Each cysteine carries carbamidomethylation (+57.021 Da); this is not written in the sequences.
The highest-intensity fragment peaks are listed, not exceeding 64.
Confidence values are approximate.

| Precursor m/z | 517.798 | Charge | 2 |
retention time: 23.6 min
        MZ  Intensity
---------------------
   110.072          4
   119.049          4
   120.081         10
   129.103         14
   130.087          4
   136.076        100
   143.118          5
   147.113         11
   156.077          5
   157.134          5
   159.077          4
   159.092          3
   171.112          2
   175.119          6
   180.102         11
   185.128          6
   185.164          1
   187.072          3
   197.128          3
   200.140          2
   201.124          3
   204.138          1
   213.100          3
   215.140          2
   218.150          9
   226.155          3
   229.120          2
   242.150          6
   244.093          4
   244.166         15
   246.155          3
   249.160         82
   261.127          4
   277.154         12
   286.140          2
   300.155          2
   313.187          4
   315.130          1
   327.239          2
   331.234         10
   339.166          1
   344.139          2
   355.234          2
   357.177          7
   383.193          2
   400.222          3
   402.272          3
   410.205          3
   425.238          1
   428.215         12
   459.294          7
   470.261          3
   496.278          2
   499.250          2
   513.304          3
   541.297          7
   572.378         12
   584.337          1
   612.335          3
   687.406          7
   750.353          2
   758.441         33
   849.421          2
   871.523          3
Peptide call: YIADLGALAK [high]
Elemental formula: C48H79N11O14 | Calculated monoisotopic mass: 1033.5808 Da | Intensity explained: 73% | Backbone bonds with an ion: 9 of 9 | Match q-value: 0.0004 | Neutral mass: 1033.581 Da | Order not shown by the fragments: none
Fragment ions:
147.113,y1
218.150,y2
331.234,y3
402.272,y4
459.294,y5
572.378,y6
687.406,y7
758.441,y8
871.523,y9
277.154,b2
129.103,y1-H2O
130.087,y1-NH3
200.140,y2-H2O
201.124,y2-NH3
249.160,a2
143.118,int(LG-CO)
157.134,int(IA-CO)
159.077,int(AD-CO)
171.112,int(LG)
185.128,int(IA)
187.072,int(AD)
229.120,int(DL)
242.150,int(LGA)
286.140,int(DLG)
300.155,int(IAD)
313.187,int(GALA)
355.234,int(LGAL)
357.177,int(ADLG)
136.076,imm. Y

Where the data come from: Digestion of the proteins employed trypsin. The mass spectrometer was Q Exactive.